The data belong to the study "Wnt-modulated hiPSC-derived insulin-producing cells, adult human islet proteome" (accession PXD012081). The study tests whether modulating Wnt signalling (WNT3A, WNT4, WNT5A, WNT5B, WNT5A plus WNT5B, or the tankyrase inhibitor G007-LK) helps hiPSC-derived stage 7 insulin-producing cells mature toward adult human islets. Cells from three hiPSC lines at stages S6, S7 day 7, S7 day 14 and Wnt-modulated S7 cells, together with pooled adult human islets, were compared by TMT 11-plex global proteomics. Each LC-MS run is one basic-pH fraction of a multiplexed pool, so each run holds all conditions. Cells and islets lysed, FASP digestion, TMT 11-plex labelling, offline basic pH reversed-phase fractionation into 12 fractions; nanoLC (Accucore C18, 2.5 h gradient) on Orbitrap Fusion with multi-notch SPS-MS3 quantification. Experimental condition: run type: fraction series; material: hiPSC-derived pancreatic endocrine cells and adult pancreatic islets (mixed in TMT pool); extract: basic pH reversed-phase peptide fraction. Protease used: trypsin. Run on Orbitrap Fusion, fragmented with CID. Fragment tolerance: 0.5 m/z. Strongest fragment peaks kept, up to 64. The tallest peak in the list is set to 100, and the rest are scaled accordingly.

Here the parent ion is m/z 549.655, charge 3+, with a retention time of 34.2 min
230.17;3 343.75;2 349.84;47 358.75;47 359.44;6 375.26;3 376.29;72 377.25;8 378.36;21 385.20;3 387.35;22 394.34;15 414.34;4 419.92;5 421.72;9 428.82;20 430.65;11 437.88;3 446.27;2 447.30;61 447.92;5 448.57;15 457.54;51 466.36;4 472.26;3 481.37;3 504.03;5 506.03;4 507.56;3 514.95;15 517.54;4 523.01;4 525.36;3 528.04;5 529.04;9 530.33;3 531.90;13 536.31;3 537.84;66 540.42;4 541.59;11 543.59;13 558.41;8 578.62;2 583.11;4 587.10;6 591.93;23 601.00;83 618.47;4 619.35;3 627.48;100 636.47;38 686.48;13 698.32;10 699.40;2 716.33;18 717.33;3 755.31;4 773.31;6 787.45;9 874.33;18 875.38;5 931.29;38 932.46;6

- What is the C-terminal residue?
  Lysine, K.

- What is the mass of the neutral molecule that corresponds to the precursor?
  Multiplying (m/z − 1.00728) by 3 gives a neutral mass of 1645.943 Da.

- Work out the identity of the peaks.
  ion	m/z
y5++	358.75
y1	376.29
y1 isotope	377.25
y6-H2O++	378.36
y6++	387.35
b5++	394.34
y7-H2O++	421.72
b6-H2O++	428.82
y7++	430.65
b6++	437.88
y2	447.30
b7-H2O++	457.54
b7++	466.36
y8++	481.37
b8++	514.95
b3-H2O	540.42
b3	558.41
b10-H2O++	591.93
b10++	601.00
b11-H2O++	627.48
b11++	636.47
b4	686.48
y5-H2O	698.32
y5	716.33
y5 isotope	717.33
b5	787.45
b6	874.33
b6 isotope	875.38
b7	931.29
b7 isotope	932.46

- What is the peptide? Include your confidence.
  [TMT6plex]-SLQQTSGPATAK[TMT6plex]
Confidence: very high
Alternative assignments: nothing close

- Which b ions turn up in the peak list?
  b3, b4, b5, b6, b7, b8, b10 and b11.

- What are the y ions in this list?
  y1, y2, y5, y6, y7 and y8.